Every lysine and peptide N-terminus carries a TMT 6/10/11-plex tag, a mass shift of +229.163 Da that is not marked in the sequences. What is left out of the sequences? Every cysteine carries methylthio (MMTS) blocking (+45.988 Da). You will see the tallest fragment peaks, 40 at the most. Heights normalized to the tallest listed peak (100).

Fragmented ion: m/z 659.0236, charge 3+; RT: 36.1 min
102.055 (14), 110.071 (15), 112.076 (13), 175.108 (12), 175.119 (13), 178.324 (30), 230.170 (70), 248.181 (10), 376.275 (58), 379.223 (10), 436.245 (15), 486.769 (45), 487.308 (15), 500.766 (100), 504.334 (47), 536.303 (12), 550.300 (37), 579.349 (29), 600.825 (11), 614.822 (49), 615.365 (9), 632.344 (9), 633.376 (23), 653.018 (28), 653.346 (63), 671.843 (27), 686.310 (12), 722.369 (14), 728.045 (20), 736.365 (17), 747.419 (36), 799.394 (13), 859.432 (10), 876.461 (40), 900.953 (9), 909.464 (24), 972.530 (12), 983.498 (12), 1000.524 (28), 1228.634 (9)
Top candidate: RELENEVENEQK - almost certain, 99%
Formula: C77[13C]8H141N21[15N]2O30
Monoisotopic mass: 1974.0424 Da
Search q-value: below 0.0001
Observed mass: 1974.049 Da
Explained peaks: 102.055 E immonium; 230.170 intact tag; 376.275 y(1); 379.223 b(4)++; 436.245 b(5)++; 487.308 y(2)-NH3; 500.766 b(6)++; 504.334 y(2); 550.300 b(7)++; 614.822 b(8)++; 615.365 y(3)-H2O; 633.376 y(3); 653.018 p-H2O+++; 653.346 p-NH3+++; 671.843 b(9)++; 736.365 b(10)++; 747.419 y(4); 859.432 y(5)-NH3; 876.461 y(5); 972.530 a(6); 983.498 b(6)-NH3; 1000.524 b(6); 1228.634 b(8)

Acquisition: Sampled organism(s): Mus musculus. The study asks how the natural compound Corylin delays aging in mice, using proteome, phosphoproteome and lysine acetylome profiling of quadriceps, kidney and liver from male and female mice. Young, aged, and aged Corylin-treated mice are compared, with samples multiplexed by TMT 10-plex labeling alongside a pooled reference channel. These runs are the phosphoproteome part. Sample conditions: strain: C57BL/6J; material: quadriceps muscle; extract: TiO2 phosphopeptide enrichment (acetyl-lysine flow-through); sex: female; mixed groups: young, aged, aged + Corylin, pooled reference. Digestion of the proteins employed trypsin. The mass spectrometer was Orbitrap Fusion Lumos.